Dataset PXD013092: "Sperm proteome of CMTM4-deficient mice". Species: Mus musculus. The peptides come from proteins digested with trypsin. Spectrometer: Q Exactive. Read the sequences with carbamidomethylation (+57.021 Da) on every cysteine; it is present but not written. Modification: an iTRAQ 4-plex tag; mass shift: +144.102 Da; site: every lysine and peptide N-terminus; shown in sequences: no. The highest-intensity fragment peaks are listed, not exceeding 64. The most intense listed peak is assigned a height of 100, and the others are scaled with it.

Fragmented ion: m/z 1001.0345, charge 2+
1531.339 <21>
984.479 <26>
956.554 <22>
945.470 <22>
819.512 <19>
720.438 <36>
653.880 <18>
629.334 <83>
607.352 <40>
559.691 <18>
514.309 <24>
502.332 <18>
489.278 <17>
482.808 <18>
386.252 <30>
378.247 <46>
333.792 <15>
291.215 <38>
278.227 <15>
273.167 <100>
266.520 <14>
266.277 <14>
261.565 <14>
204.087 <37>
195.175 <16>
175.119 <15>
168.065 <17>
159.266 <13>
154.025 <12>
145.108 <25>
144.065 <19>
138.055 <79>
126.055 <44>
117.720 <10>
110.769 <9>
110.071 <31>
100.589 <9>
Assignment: QIQDWETHVLTQSK - 99%
Modifications: only the fixed ones
Monoisotopic mass: 2000.0571 Da
Precursor error: -1.3 ppm
Share of listed intensity explained: 51%
Bond coverage: 10 of 13
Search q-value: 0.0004
Source protein: Outer dynein arm-docking complex subunit 1 (Odad1, Q3UX62)
Position in protein: 84-97
Precursor neutral mass: 2000.054 Da
Explained peaks:
110.071 → imm(H)
145.108 → tag ion
273.167 → b1
291.215 → y1
378.247 → y2
386.252 → b2
489.278 → y3-NH3
514.309 → b3
607.352 → y4
629.334 → b4
720.438 → y5
819.512 → y6
956.554 → y7